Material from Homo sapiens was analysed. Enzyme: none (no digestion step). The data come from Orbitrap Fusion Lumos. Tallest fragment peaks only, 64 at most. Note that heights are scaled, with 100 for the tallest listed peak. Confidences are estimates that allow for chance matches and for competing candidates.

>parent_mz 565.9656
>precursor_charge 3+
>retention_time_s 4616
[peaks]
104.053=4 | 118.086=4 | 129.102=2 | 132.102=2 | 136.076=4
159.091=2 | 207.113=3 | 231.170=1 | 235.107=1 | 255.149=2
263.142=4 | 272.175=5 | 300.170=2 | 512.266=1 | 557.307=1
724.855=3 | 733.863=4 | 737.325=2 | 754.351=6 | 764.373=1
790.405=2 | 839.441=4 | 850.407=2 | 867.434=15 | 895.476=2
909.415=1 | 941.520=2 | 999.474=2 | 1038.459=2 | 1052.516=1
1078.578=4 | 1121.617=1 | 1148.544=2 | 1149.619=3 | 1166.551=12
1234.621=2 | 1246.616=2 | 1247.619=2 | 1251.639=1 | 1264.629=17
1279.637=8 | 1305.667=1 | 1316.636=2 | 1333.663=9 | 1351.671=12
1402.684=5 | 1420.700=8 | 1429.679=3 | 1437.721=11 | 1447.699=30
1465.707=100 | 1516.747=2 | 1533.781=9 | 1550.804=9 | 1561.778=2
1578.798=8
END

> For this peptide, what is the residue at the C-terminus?
That is valine (V).

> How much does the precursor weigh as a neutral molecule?
Using (m/z − 1.00728) × 3, the mass is 1694.875 Da.

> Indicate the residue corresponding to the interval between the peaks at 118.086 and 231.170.
The spacing of 113.084 matches leucine or isoleucine (L/I), whose residue mass is 113.084.

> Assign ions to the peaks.
y1 +V at 118.09, y2 +I at 231.17, b2 +WL at 300.17, b4 +KE at 557.31, b7 +LRD at 941.52, b8 +H at 1078.58, b9 +A at 1149.62, b11 +DS at 1351.67, b12 +N at 1465.71, b13 +I at 1578.80, b10-NH3 at 1247.62, b11-H2O at 1333.66, b12-H2O at 1447.70, b12-NH3²⁺ at 724.86, b13-NH3 at 1561.78, a2 at 272.18, a9 at 1121.62, a12 at 1437.72, a13 at 1550.80, imm. W at 159.09

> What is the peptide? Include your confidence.
1) WLKELRDHADSNIV, almost certain, 99%

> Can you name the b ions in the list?
b2, b4, b7, b8, b9, b11, b12 and b13.

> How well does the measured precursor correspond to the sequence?
Theoretical m/z = 565.9653, thus error = +0.6 ppm.

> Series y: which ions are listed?
y1 and y2.